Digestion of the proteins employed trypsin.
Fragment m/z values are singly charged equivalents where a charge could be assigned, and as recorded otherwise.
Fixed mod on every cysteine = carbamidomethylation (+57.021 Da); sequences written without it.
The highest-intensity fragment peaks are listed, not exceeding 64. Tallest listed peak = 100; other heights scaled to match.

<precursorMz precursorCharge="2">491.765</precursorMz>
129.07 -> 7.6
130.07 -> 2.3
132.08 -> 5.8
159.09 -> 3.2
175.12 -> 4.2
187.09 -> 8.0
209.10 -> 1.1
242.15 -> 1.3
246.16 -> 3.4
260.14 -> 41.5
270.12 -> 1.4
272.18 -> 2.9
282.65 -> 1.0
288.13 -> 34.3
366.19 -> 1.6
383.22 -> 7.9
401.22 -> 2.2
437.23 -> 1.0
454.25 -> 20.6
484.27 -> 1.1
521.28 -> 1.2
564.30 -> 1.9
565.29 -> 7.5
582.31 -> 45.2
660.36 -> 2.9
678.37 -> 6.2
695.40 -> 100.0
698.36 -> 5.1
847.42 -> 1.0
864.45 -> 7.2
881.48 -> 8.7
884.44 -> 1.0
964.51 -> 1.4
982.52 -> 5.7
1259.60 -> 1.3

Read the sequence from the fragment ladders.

The 2+ precursor ion, m/z 491.765, has neutral mass 981.515 Da.

From the C-terminus, the y series, with water plus one proton (19.018) as its origin:
y1 175.12: +156.10 = R
y2 246.16: +71.04 = A
y3 383.22: +137.06 = H
y4 454.25: +71.03 = A
y5 582.31: +128.06 = Q
y6 695.40: +113.09 = L/I
y7 881.48: +186.08 = W
Delta mass, final y ion to intact peptide (MH+): 101.04 = T

b series read N-terminus first; origin at a proton (1.007):
b2 288.13: +287.12 = a gap that may be M + R, or T + W (this step gives no order)
b3 401.22: +113.09 = L/I

The peptide TWLQAHAR is the match, with a theoretical mass of 981.514 Da. The masses do not tell L from I, so that choice is not read from the ladders.

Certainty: secure
Peaks accounted for: 175.12 y1+; 246.16 y2+; 383.22 y3+; 454.25 y4+; 582.31 y5+; 695.40 y6+; 881.48 y7+; 288.13 b2+; 401.22 b3+; 366.19 y3-NH3+; 437.23 y4-NH3+; 565.29 y5-NH3+; 678.37 y6-NH3+; 864.45 y7-NH3+; 270.12 b2-H2O+; 260.14 a2+; 982.52 p+; 209.10 int. AH; 242.15 int. LQ; 159.09 Imm-W